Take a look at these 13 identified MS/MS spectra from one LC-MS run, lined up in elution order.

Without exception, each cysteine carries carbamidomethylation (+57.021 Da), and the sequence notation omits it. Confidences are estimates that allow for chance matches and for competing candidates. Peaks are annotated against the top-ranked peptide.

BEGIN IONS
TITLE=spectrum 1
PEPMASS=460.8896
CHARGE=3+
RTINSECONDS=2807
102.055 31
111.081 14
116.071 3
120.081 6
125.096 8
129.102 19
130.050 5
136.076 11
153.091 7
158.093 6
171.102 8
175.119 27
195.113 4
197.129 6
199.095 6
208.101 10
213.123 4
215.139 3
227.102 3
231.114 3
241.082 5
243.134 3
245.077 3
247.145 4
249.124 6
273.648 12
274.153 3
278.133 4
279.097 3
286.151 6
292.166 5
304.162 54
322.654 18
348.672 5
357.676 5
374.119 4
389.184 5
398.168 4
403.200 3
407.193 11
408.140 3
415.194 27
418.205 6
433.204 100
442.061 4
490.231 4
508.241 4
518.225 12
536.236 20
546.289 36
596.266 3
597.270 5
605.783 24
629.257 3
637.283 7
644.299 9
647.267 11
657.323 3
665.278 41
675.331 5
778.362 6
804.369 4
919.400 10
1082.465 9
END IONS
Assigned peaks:
y1 +R	175.119
y2 +E	304.162
y3 +E	433.204
y4 +L	546.289
y4(2+)	273.648
y5 +E	675.331
y6 +E	804.369
y7 +D	919.400
y8 +Y	1082.465
y9(2+) +K	605.783
y1-NH3	158.093
y2-H2O	286.151
y3-H2O	415.194
y3-H2O(2+)	208.101
y5-H2O	657.323
y9-NH3(2+)	597.270
int. EL-CO	215.139
int. EL	243.134
int. DE	245.077
int. YD	279.097
int. KY	292.166
int. DEE	374.119
int. KYD	407.193
int. YDE	408.140
int. KYDE	536.236
immonium E	102.055
immonium Y	136.076
Candidates:
* (+42.01)-KKYDEELEER (prob. 90%)
Modifications: acetylation on the N-terminus
Chemical formula: C59H93N15O23
Theoretical neutral mass: 1379.6569 Da
Organism: Homo sapiens
Precursor neutral mass: 1379.647 Da

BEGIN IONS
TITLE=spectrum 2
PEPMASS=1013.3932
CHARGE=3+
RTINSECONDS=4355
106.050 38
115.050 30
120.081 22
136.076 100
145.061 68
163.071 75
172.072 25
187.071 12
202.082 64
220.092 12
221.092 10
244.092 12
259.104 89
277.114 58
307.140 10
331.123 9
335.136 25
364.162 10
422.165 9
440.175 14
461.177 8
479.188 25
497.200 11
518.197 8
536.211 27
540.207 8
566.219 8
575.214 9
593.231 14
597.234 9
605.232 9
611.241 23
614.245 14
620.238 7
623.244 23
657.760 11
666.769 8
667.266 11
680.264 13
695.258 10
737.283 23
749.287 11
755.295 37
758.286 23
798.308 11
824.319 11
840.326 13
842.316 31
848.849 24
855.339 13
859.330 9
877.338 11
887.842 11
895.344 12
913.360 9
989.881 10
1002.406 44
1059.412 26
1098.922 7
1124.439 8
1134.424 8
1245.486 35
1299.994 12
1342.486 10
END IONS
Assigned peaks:
y1 +S	106.050
y2 +G	163.071
y3 +G	220.092
y4 +G	277.114
y5 +Y	440.175
y6 +G	497.200
y8 +GG	611.241
y10 +GS	755.295
y11 +S	842.316
y12 +A	913.360
b2 +GG	115.050
b3 +S	202.082
b4 +G	259.104
b7 +GSH	540.207
b8 +G	597.234
b11 +GGS	798.308
b12 +G	855.339
b13 +F	1002.406
b14 +G	1059.412
b16 +GE	1245.486
b16(2+)	623.244
b17(2+) +S	666.769
b21(2+)	848.849
b22(2+) +G	877.338
b27(2+)	1098.922
b33(2+)	1299.994
y2-H2O	145.061
y5-H2O	422.165
y6-H2O	479.188
y7-H2O	536.211
y8-H2O	593.231
y9-H2O	680.264
y10-H2O	737.283
y11-H2O	824.319
y12-H2O	895.344
b16-H2O(2+)	614.245
b17-H2O(2+)	657.760
b20-H2O(2+)	758.286
b25-H2O(2+)	989.881
int. GGG	172.072
int. GE	187.071
int. YG	221.092
int. GGE	244.092
int. GGES	331.123
int. YGGG	335.136
immonium F	120.081
immonium Y	136.076
b17(2+) isotope	667.266
Candidates:
* GGSGGSHGGGSGFGGESGGSYGGGEEASGSGGGYGGGS (prob. 99%)
Modifications: none
Chemical formula: C119H168N40O55
Theoretical neutral mass: 3037.1579 Da
Organism: Homo sapiens
Precursor neutral mass: 3037.158 Da

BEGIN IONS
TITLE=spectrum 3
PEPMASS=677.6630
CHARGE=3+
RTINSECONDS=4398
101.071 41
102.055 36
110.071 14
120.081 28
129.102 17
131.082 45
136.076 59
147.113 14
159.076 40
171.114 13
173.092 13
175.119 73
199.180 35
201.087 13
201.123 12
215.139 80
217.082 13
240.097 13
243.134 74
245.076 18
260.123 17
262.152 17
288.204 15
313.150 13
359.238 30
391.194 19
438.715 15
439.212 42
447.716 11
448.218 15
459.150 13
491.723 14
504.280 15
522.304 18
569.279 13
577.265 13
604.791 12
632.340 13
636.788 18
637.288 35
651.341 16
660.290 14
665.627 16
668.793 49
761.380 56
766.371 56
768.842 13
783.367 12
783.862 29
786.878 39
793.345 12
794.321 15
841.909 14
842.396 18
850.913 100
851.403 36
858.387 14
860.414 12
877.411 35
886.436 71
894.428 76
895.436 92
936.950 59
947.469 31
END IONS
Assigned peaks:
y1 +R	175.119
y2 +S	262.152
y3 +E	391.194
y4 +L	504.280
y5 +Q	632.340
y6 +E	761.380
y8 +SV	947.469
y13(2+)	786.878
y14(2+) +Q	850.913
y15(2+) +A	886.436
y16(2+) +T	936.950
b2 +SA	159.076
b3 +T	260.123
y14-H2O(2+)	841.909
y14-NH3(2+)	842.396
y15-H2O(2+)	877.411
b4-H2O	313.150
b11-H2O(2+)	577.265
a2	131.082
immonium Q	101.071
immonium E	102.055
Candidates:
* SATAQNREPESVEQLESR (prob. 99%)
Modifications: none
Chemical formula: C81H135N27O34
Theoretical neutral mass: 2029.9665 Da
Organism: Homo sapiens
Precursor neutral mass: 2029.967 Da

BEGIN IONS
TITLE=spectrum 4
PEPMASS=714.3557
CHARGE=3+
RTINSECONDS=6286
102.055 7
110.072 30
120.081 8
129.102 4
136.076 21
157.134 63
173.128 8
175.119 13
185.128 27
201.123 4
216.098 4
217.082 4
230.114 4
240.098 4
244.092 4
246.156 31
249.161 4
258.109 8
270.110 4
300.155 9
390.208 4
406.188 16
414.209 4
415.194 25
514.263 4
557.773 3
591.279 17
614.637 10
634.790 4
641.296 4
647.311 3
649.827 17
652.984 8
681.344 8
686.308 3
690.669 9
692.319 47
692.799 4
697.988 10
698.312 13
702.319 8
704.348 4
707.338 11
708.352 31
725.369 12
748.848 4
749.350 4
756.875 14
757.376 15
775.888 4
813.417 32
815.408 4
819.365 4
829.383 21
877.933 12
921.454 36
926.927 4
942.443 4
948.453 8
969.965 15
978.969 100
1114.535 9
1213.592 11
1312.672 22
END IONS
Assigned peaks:
y1 +R	175.119
y2 +A	246.156
y5 +SEE	591.279
y6 +T	692.319
y7 +H	829.383
y7(2+)	415.194
y9(2+) +VV	514.263
y11(2+) +RD	649.827
y12(2+) +D	707.338
y13(2+) +V	756.875
y14(2+) +L	813.417
y15(2+) +E	877.933
y16(2+) +S	921.454
y16(3+)	614.637
y17(2+) +D	978.969
y17(3+)	652.984
b2 +AI	185.128
b3 +D	300.155
b10	1114.535
b10(2+)	557.773
b12 +VV	1312.672
b13(2+) +H	725.369
b14(2+) +T	775.888
b17(2+) +SEE	948.453
y7-H2O(2+)	406.188
y17-H2O(2+)	969.965
a2	157.134
prec-H2O(3+)	708.352
int. SE	217.082
immonium E	102.055
immonium H	110.072
y13(2+) isotope	757.376
Candidates:
* AIDSELVDRDVVHTSEEAR (prob. 99%)
Modifications: none
Chemical formula: C88H145N27O35
Theoretical neutral mass: 2140.0396 Da
Organism: Homo sapiens
Precursor neutral mass: 2140.045 Da

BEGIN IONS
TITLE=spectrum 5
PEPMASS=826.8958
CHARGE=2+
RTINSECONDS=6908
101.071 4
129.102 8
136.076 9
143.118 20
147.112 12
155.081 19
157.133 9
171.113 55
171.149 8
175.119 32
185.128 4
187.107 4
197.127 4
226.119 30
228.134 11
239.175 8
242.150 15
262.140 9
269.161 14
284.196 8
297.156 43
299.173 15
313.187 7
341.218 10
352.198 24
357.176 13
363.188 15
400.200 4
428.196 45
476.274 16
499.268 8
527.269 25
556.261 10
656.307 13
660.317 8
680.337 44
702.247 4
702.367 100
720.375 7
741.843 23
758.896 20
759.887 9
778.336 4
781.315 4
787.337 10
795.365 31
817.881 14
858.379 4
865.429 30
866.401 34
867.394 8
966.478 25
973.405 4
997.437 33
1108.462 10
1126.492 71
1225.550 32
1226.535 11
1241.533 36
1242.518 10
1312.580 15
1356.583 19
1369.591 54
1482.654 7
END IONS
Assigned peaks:
y1 +K	147.112
y2 +D	262.140
y3 +T	363.188
y4 +L	476.274
y6 +PE	702.367
y7 +Y	865.429
y8 +T	966.478
y10 +DC	1241.533
y11 +A	1312.580
y12 +G	1369.591
y13(2+) +I	741.843
b2 +VA	171.113
b3 +I	284.196
b4 +G	341.218
y1-H2O	129.102
a2	143.118
int. AI-CO	157.133
int. AI	185.128
int. AIG	242.150
int. AIGA	313.187
int. IGAD	357.176
int. PELTD	556.261
immonium Y	136.076
Candidates:
* VAIGADCTYPELTDK (prob. 99%)
Modifications: only the fixed ones
Chemical formula: C71H113N17O26S
Theoretical neutral mass: 1651.7763 Da
Organism: Homo sapiens
Precursor neutral mass: 1651.777 Da

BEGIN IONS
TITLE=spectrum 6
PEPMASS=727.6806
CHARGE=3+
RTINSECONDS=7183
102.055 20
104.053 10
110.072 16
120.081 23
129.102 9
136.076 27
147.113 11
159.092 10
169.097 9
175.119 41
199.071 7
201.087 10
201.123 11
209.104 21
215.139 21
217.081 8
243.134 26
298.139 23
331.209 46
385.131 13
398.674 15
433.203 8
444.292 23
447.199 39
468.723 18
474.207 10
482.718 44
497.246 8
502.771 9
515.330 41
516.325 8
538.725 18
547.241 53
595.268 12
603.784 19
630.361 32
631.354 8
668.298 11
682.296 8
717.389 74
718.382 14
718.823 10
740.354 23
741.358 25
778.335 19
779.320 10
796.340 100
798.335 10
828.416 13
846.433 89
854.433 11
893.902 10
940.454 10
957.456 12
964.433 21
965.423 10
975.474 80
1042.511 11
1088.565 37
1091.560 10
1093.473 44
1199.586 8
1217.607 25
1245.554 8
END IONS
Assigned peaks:
y1 +R	175.119
y3 +GV	331.209
y4 +L	444.292
y5 +A	515.330
y6 +D	630.361
y7 +S	717.389
y8 +E	846.433
y9 +E	975.474
y10 +L	1088.565
y11 +E	1217.607
b3 +CSH	385.131
b5 +PL	595.268
b5(2+)	298.139
b6 +S	682.296
b7 +N	796.340
b7(2+)	398.674
b8(2+) +P	447.199
b9 +A	964.433
b9(2+)	482.718
b10 +E	1093.473
b10(2+)	547.241
b11(2+) +L	603.784
b12(2+) +E	668.298
y8-H2O	828.416
y9-H2O	957.456
y11-H2O	1199.586
y14-H2O(2+)	741.358
b7-H2O	778.335
b7-NH3	779.320
b9-NH3(2+)	474.207
b10-NH3(2+)	538.725
int. PA	169.097
int. ES-H2O	199.071
int. AE	201.087
int. LS	201.123
int. EL-CO	215.139
int. ES	217.081
int. EL	243.134
immonium E	102.055
immonium H	110.072
Candidates:
* CSHPLSNPAELEESDALGVR (prob. 99%)
Modifications: only the fixed ones
Chemical formula: C90H145N27O34S
Theoretical neutral mass: 2180.0168 Da
Organism: Homo sapiens
Precursor neutral mass: 2180.020 Da

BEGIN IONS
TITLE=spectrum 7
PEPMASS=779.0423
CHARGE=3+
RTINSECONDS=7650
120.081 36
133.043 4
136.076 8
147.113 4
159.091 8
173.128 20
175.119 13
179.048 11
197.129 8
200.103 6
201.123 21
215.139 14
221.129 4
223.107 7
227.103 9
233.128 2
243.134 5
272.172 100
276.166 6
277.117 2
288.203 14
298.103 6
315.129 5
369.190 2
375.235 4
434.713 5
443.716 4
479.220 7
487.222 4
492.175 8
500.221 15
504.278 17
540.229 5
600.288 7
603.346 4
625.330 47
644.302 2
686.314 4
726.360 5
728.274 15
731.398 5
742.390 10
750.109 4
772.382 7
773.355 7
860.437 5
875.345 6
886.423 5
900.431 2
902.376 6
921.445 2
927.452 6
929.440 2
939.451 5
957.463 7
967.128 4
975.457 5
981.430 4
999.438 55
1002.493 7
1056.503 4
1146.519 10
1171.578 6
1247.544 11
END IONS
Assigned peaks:
y1 +R	175.119
y2 +P	272.172
y5 +QED	644.302
y6 +E	773.355
y7 +E	902.376
y8 +P	999.438
y8(2+)	500.221
y9 +F	1146.519
y10 +T	1247.544
b2 +SL	201.123
b11	975.457
y3-H2O	369.190
y8-H2O	981.430
b10-H2O	886.423
b11-H2O	957.463
b13-H2O	1171.578
a2	173.128
int. IT-H2O	197.129
int. AQ	200.103
int. IT	215.139
int. PE	227.103
int. PEEQED	728.274
immonium F	120.081
Candidates:
* SLAQGTGTTSAITFPEEQEDPR (prob. 90%)
Modifications: none
Chemical formula: C98H155N27O39
Theoretical neutral mass: 2334.0975 Da
Organism: Homo sapiens
Precursor neutral mass: 2334.105 Da

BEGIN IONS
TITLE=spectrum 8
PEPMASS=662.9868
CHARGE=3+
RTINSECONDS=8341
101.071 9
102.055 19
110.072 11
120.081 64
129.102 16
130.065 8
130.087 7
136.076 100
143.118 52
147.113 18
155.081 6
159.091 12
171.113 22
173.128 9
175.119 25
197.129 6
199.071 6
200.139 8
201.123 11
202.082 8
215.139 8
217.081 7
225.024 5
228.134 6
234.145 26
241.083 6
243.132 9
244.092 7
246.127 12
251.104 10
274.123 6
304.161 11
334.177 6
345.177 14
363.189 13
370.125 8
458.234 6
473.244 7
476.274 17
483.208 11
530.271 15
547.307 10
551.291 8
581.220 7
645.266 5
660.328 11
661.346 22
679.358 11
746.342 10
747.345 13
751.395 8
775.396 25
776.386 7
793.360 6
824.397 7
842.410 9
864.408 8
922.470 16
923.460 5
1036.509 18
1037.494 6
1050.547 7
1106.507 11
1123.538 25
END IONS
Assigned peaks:
y1 +K	147.113
y2 +S	234.145
y3 +E	363.189
y4 +L	476.274
y5 +A	547.307
y6 +N	661.346
y7 +N	775.396
y8 +F	922.470
y9 +N	1036.509
y10 +S	1123.538
b2 +GL	171.113
b3 +Y	334.177
b8	864.408
y1-H2O	129.102
y1-NH3	130.087
y3-H2O	345.177
y10-NH3	1106.507
a2	143.118
int. IS-CO	173.128
int. SE-H2O	199.071
int. NI-CO	200.139
int. IS	201.123
int. SN	202.082
int. LE-CO	215.139
int. SE	217.081
int. NI	228.134
int. LE	243.132
int. EN	244.092
int. YS	251.104
immonium E	102.055
immonium F	120.081
immonium Y	136.076
Candidates:
* GLYSSENISNFNNALESK (prob. 99%)
Modifications: none
Chemical formula: C85H131N23O32
Theoretical neutral mass: 1985.9330 Da
Organism: Homo sapiens
Precursor neutral mass: 1985.939 Da

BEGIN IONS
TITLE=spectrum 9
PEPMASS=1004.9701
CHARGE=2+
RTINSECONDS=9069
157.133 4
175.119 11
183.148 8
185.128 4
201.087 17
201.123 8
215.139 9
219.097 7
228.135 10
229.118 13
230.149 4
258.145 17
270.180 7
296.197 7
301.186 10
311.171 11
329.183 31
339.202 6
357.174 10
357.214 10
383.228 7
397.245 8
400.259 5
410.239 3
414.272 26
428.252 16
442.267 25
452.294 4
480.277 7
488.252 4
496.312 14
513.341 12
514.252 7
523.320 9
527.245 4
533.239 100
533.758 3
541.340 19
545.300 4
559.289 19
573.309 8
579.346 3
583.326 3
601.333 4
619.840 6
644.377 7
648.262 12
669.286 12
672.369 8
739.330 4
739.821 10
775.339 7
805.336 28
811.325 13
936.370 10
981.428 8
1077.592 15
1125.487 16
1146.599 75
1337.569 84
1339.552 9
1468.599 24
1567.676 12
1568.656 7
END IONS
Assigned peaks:
y4	533.239
y5 +D	648.262
y6 +Y	811.325
y8 +GI	981.428
y10 +GS	1125.487
y12 +PD	1337.569
y12(2+)	669.286
y13 +M	1468.599
y14 +V	1567.676
b2 +LA	185.128
b4 +SG	329.183
b5 +I	442.267
b6 +V	541.340
b7 +M	672.369
y2-H2O	258.145
y14-H2O(2+)	775.339
b4-H2O	311.171
b6-H2O	523.320
a2	157.133
a4	301.186
a5	414.272
a6	513.341
a7	644.377
int. GIV	270.180
int. SGIV	357.214
int. PDGSGI	527.245
Candidates:
* LASGIVMPDGSGIYDPCEK (prob. 99%)
Modifications: only the fixed ones
Chemical formula: C86H137N21O30S2
Theoretical neutral mass: 2007.9282 Da
Organism: Homo sapiens
Precursor neutral mass: 2007.926 Da

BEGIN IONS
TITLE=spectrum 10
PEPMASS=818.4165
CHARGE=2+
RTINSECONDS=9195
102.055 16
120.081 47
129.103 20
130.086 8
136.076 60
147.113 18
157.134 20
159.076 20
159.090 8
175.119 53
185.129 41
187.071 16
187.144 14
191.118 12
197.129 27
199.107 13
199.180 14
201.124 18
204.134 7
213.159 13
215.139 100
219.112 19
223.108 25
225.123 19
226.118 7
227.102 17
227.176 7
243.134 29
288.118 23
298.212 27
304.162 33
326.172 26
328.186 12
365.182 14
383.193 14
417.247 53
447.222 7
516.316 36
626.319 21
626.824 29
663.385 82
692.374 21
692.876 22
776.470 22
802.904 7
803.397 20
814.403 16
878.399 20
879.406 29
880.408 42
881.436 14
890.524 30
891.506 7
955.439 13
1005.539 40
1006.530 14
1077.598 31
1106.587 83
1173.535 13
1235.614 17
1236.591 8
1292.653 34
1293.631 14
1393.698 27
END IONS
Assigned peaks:
y1 +R	175.119
y2 +E	304.162
y3 +I	417.247
y4 +V	516.316
y5 +F	663.385
y6 +I	776.470
y8 +DN	1005.539
y9 +T	1106.587
y11 +GE	1292.653
y12 +T	1393.698
b2 +EL	243.134
b2-H2O	225.123
b3-H2O	326.172
b4-H2O	383.193
b9-H2O	955.439
a1	102.055
a2	215.139
int. TG	159.076
int. GE	187.071
int. VI	213.159
int. TGE	288.118
immonium F	120.081
Candidates:
* ELTGETDNIFVIER (prob. 99%)
Modifications: none
Chemical formula: C71H114N18O26
Theoretical neutral mass: 1634.8152 Da
Organism: Homo sapiens
Precursor neutral mass: 1634.818 Da

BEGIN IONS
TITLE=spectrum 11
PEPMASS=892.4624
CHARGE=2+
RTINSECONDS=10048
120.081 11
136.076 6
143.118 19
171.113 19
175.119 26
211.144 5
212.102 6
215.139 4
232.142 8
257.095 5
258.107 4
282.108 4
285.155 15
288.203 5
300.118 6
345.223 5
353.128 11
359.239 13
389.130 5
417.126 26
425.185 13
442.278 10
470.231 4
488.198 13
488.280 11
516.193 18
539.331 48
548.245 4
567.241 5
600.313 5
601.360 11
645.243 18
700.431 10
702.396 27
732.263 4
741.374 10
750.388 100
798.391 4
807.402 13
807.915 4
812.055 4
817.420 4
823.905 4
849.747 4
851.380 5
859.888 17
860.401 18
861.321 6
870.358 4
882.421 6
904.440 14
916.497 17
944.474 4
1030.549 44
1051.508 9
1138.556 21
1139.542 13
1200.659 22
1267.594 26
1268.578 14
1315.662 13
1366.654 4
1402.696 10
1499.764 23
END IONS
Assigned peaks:
y1 +R	175.119
y2 +I	288.203
y3 +A	359.239
y4 +E	488.280
y5 +L	601.360
y6 +V	700.431
y8 +SE	916.497
y9 +N	1030.549
y11 +GI	1200.659
y12 +D	1315.662
y13 +S	1402.696
y14 +P	1499.764
y14(2+)	750.388
y15(2+) +N	807.402
b2 +GI	171.113
b3 +N	285.155
y14-H2O(2+)	741.374
y15-H2O(2+)	798.391
b6-NH3	567.241
b9-NH3	851.380
a2	143.118
int. NP	212.102
int. PSD-H2O	282.108
int. PSD	300.118
Candidates:
* GINPSDGINSEVLEAIR (prob. 99%)
Modifications: none
Chemical formula: C75H126N22O28
Theoretical neutral mass: 1782.9112 Da
Organism: Homo sapiens
Precursor neutral mass: 1782.910 Da

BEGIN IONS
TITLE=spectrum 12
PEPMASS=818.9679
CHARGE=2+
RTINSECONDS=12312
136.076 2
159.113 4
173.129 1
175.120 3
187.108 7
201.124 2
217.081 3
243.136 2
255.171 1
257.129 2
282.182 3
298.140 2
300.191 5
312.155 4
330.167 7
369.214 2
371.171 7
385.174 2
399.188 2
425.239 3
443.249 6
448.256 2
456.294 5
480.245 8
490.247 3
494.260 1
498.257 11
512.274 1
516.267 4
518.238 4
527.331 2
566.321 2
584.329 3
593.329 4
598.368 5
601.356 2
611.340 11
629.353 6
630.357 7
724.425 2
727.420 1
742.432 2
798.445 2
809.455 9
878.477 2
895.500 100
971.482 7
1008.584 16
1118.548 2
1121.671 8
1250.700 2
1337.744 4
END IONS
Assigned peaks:
y1 +R	175.120
y4 +PLA	456.294
y5 +A	527.331
y6 +A	598.368
y7 +E	727.420
y8 +A	798.445
y9 +P	895.500
y9(2+)	448.256
y10 +L	1008.584
y11 +L	1121.671
y12 +E	1250.700
y13 +S	1337.744
b2 +SV	187.108
b3 +L	300.191
b5 +SE	516.267
b6 +L	629.353
b7 +L	742.432
y9-NH3	878.477
b3-H2O	282.182
b4-H2O	369.214
b5-H2O	498.257
b6-H2O	611.340
b7-H2O	724.425
a2	159.113
a6	601.356
int. LS-CO	173.129
int. LS	201.124
int. SE	217.081
int. EL	243.136
int. PAE	298.140
int. LSE-H2O	312.155
int. LSE	330.167
int. LSEL	443.249
Candidates:
* SVLSELLPAEAAPLAR (prob. 99%)
Modifications: none
Chemical formula: C73H125N19O23
Theoretical neutral mass: 1635.9196 Da
Organism: Homo sapiens
Precursor neutral mass: 1635.921 Da

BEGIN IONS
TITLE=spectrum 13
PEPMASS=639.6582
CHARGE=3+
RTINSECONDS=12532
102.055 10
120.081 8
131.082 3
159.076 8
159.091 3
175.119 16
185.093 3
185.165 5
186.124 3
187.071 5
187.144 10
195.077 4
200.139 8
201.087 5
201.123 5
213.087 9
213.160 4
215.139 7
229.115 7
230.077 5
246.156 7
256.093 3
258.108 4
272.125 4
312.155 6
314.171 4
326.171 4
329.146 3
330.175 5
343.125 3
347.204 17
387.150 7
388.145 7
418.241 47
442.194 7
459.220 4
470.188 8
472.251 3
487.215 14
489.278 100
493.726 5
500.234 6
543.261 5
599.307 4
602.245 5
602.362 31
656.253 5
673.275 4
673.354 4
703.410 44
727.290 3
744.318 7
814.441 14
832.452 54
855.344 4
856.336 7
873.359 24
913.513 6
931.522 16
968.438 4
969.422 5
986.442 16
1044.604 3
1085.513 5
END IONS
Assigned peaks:
y1 +R	175.119
y2 +A	246.156
y3 +T	347.204
y4 +A	418.241
y5 +A	489.278
y6 +I	602.362
y7 +T	703.410
y8 +E	832.452
y9 +V	931.522
y10 +L	1044.604
b2 +AS	159.076
b4 +DN	388.145
b5 +V	487.215
b6 +D	602.245
b7 +A	673.275
b8 +A	744.318
b9 +E	873.359
b10 +L	986.442
b11 +V	1085.513
y3-NH3	330.175
y5-NH3	472.251
y8-H2O	814.441
y9-H2O	913.513
b3-H2O	256.093
b5-NH3	470.188
b7-NH3	656.253
b8-NH3	727.290
b9-H2O	855.344
b9-NH3	856.336
b10-H2O	968.438
b10-NH3	969.422
a2	131.082
a5	459.220
int. LV-CO	185.165
int. DA	187.071
int. TI-CO	187.144
int. AE	201.087
int. LV	213.160
int. TI	215.139
int. DN	230.077
int. DAA	258.108
int. AAE	272.125
int. AEL	314.171
int. DNV	329.146
int. DAAE	387.150
immonium E	102.055
Candidates:
* ASDNVDAAELVETIAATAR (prob. 99%)
Modifications: none
Chemical formula: C79H133N23O32
Theoretical neutral mass: 1915.9487 Da
Organism: Homo sapiens
Precursor neutral mass: 1915.953 Da

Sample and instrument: Taxonomy: Homo sapiens. Proteomes of microdissected cells from formalin-fixed paraffin-embedded human colorectal normal mucosa, adenoma and cancer were compared. The design supports comparison of disease groups across patients, with several runs per patient sample. Conditions of this sample: material: colorectal tissue, microdissected cells (FFPE); clinical group: cancer. For these spectra the fragmentation method was HCD.